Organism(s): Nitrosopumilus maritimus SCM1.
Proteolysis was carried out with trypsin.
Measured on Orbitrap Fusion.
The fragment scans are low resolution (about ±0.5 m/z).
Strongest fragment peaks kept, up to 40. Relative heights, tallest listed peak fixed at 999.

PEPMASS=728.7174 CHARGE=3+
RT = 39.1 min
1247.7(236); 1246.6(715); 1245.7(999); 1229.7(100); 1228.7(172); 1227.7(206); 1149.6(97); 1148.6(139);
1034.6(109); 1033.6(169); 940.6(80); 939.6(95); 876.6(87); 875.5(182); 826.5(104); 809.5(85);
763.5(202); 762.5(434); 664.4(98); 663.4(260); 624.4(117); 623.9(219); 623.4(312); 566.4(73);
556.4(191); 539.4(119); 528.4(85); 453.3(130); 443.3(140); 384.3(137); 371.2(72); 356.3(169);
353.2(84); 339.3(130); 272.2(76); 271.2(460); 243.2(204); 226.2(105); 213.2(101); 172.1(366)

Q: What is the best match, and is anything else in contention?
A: GNVISIQNIPDGTIVC(+57.02)NIEK (0.99)

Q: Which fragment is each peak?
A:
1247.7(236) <unknown>; 1246.6(715) <y11+ 13C>; 1245.7(999) <y11+>; 1229.7(100) <unknown>; 1228.7(172) <y11-H2O+ 13C>; 1227.7(206) <y11-H2O+>; 1149.6(97) <y10+ 13C>; 1148.6(139) <y10+>;
1034.6(109) <y9+ 13C>; 1033.6(169) <y9+>; 940.6(80) <unknown>; 939.6(95) <b9+>; 876.6(87) <y7+ 13C>; 875.5(182) <y7+>; 826.5(104) <b8+>; 809.5(85) <b8-NH3+>;
763.5(202) <y6+ 13C>; 762.5(434) <y6+>; 664.4(98) <y5+ 13C>; 663.4(260) <y5+>; 624.4(117) <unknown>; 623.9(219) <unknown>; 623.4(312) <y11++>; 566.4(73) <unknown>;
556.4(191) <a6+>; 539.4(119) <unknown>; 528.4(85) <unknown>; 453.3(130) <b5-H2O+>; 443.3(140) <a5+>; 384.3(137) <b4+>; 371.2(72) <y3-H2O+>; 356.3(169) <a4+>;
353.2(84) <unknown>; 339.3(130) <unknown>; 272.2(76) <unknown>; 271.2(460) <b3+>; 243.2(204) <a3+>; 226.2(105) <unknown>; 213.2(101) <unknown>; 172.1(366) <b2+>

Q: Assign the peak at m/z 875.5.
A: The peak at m/z 875.5 comes from y7+, that is, the last 7 residues (IVCNIEK), charge 1+.

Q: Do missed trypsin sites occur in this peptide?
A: Zero missed sites.

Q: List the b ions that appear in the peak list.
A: b2, b3, b4, b8 and b9.